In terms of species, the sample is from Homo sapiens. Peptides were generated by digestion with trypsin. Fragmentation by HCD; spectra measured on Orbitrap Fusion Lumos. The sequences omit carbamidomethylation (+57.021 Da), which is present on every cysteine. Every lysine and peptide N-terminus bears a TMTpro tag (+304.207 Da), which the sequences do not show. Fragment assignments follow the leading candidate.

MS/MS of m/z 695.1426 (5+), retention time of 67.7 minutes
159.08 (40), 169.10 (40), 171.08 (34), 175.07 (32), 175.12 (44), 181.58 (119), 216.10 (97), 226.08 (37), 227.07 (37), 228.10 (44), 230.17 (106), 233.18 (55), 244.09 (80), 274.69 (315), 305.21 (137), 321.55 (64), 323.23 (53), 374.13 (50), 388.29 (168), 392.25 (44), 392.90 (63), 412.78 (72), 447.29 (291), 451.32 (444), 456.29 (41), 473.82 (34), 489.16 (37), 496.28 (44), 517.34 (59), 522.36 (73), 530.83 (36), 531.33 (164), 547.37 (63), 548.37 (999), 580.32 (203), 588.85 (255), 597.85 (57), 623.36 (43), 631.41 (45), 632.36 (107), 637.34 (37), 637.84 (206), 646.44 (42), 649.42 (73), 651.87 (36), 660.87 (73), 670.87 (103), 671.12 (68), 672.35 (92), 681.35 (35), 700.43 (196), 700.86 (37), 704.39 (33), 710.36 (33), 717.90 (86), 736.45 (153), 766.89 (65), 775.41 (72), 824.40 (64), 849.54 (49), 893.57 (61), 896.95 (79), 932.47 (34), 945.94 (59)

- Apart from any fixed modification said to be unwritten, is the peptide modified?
  Yes. Modification list: phosphorylation on S3.

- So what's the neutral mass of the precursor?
  Subtract 1.00728 from the m/z and multiply the result by 5: 3470.677 Da.

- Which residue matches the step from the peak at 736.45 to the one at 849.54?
  The spacing comes out at 113.09. That corresponds to leucine or isoleucine (L/I), residue mass 113.08.

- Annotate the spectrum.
  548.37,y2
451.32,y1
274.69,y2 2+
447.29,b3-H3PO4 2+
588.85,b6-H3PO4 2+
637.84,b6 2+
580.32,b5 2+
531.33,b5-H3PO4 2+
736.45,y4
305.21,cleaved tag
632.36,b7-H3PO4 2+
216.10,int. SQ
672.35,b7-H2O 2+
717.90,b9-H3PO4 2+
244.09,int. DQ
896.95,b12-H3PO4 2+
649.42,y3
660.87,b8-H3PO4 2+
412.78,b2 2+
775.41,b10-H3PO4 2+
766.89,b9 2+
824.40,b10 2+
893.57,b3-H3PO4
945.94,b12 2+
374.13,int. DSGN
849.54,y5
631.41,y3-H2O
392.25,b1
496.28,b3 2+
169.10,int. PA
159.08,int. GT
700.86,b8-H2O 2+
681.35,b7 2+
932.47,b13-H3PO4 2+
175.07,int. SS

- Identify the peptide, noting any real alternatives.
  SKS[+79.9663]PADSGNDQDANGTSSSQLSTPK
Chance of being right: 90%

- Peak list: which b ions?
  b1, b2, b3, b5, b6, b7, b9, b10 and b12.

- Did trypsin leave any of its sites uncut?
  1 missed, following K2.

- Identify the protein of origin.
  Neuronal migration protein doublecortin (DCX, O43602), residues 304 to 328.